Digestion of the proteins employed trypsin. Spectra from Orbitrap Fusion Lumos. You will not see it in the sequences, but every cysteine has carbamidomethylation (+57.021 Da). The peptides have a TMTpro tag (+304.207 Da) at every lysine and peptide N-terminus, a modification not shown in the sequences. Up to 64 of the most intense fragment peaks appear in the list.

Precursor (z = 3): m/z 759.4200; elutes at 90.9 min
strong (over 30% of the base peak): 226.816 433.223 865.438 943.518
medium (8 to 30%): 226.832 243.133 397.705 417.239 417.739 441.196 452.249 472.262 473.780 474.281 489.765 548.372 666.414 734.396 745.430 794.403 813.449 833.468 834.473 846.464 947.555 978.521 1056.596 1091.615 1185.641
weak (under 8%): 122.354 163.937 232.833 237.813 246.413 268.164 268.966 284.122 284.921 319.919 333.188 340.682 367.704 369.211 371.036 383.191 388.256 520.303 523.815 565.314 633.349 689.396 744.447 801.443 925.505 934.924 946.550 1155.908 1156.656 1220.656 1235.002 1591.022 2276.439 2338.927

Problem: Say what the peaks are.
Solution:
333.188  y3 +ASR
846.464  y8
943.518  y9 +P
472.262  y9²⁺
1056.596  y10 +I
1185.641  y11 +E
452.249  b1 +M[Oxidation]
794.403  b4 +VEN
865.438  b5 +A
978.521  b6 +L
1091.615  b7 +L
1220.656  b8 +E
925.505  y9-H2O
801.443  b5-CH4SO
1156.656  b8-CH4SO
369.211  internal-IPTG

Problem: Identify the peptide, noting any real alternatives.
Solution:
  M[Oxidation]VENALLEIPTGLIEASR: 99%

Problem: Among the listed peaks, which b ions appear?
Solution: b1, b4, b5, b6, b7 and b8.